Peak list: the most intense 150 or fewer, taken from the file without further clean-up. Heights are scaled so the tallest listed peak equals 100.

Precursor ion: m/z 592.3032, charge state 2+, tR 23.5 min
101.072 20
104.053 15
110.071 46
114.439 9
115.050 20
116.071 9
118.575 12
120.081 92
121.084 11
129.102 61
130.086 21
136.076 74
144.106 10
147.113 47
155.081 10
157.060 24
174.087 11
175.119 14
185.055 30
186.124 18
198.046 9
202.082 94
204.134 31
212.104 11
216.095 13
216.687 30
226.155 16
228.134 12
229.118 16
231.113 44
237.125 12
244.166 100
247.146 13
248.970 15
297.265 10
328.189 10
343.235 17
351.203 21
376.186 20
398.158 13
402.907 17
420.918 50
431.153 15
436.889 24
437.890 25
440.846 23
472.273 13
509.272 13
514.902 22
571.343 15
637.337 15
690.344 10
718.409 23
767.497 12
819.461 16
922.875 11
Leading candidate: SNYTFVEVPK [almost certain]
PTMs: none
Elemental formula: C55H82N12O17
Monoisotopic mass: 1182.5921 Da
Precursor error: -0.2 ppm
Share of listed intensity explained: 53%
Cleavages seen: 8 of 9
Protein match: Uncharacterized protein (H312_02245, A0A059EZ58)
Protein positions: 64-73
Measured neutral mass: 1182.592 Da
Interpreted peaks:
147.113,y1
244.166,y2
343.235,y3
472.273,y4
571.343,y5
718.409,y6
819.461,y7
202.082,b2
129.102,y1-H2O
130.086,y1-NH3
226.155,y2-H2O
351.203,y6-NH3++
185.055,b2-NH3
174.087,a2
229.118,int VE
247.146,int FV
328.189,int VEV
376.186,int FVE
120.081,imm F
136.076,imm Y
121.084,imm F iso1

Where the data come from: The sample was prepared from Anncaliia algerae. Experimental condition: material: purified polar tubes from germinated spores; extract: total extract: 2.5% SDS with 100 mM DTT. Digestion of the proteins employed trypsin. Measured on Q Exactive HF (HCD).